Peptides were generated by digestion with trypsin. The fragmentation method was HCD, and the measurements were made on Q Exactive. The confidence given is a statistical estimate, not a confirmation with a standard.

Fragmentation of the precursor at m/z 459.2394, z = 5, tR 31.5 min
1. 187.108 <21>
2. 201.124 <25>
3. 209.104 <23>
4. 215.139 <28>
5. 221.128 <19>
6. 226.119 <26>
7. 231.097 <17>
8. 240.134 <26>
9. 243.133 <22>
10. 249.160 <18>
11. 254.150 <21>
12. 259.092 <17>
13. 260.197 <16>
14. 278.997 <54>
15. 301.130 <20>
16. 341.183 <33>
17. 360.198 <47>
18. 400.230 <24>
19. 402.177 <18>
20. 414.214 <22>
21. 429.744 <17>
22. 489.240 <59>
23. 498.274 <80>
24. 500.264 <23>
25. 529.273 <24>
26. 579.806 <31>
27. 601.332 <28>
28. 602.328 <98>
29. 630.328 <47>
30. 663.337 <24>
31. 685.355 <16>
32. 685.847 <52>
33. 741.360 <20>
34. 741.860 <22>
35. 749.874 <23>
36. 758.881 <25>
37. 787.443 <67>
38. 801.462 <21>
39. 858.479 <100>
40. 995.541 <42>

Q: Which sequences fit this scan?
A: LYKEELEQTYHAK[Carbamidomethyl]LENAR
Chance of being right: 0.90

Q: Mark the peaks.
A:
858.48	y7
602.33	y5
498.27	y8(2+)
787.44	y6
489.24	y4
685.85	y11-NH3(2+)
360.20	y3
630.33	y10(2+)
995.54	y8
579.81	y9(2+)
215.14	internal EL-CO
758.88	y12(2+)
663.34	b5
749.87	y12-H2O(2+)
209.10	internal HA
243.13	internal EL
301.13	internal YH
249.16	a2
402.18	internal TYH
429.74	y7(2+)
259.09	internal EE
231.10	internal EE-CO
685.36	y11-H2O(2+)

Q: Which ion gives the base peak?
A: The peak at m/z 858.479 is assigned to y7, which represents the last 7 residues (AKLENAR), charge 1+.